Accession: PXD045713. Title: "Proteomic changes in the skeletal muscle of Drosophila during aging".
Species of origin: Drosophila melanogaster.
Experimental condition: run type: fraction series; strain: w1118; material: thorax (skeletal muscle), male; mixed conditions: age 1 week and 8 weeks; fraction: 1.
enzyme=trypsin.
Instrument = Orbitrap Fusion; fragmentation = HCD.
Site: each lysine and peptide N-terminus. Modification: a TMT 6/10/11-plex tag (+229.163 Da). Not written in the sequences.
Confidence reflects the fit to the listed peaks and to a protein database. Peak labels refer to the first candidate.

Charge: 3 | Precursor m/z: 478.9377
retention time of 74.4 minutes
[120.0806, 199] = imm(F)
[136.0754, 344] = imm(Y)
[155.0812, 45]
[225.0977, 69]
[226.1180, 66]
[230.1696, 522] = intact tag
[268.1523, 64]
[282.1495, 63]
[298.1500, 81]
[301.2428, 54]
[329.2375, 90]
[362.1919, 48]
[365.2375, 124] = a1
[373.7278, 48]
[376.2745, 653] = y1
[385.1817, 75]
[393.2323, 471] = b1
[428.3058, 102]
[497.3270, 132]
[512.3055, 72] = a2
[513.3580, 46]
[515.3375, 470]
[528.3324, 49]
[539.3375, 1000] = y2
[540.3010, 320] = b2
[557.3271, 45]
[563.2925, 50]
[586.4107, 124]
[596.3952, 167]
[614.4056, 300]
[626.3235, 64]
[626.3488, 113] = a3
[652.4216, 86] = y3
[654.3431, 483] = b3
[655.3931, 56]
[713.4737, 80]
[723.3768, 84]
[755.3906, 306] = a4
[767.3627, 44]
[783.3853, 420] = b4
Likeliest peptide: YFNELYK (almost certain, 99%)
Chemical formula: C64[13C]8H105N11[15N]2O17
Calculated monoisotopic mass: 1433.7960 Da
Mass error: -3.3 ppm
Intensity explained: 67%
Source protein: SD01848p (CPT2, Q8MQY1)
Protein's organism: Drosophila melanogaster
Precursor neutral mass: 1433.791 Da
Stretches of unproven order: none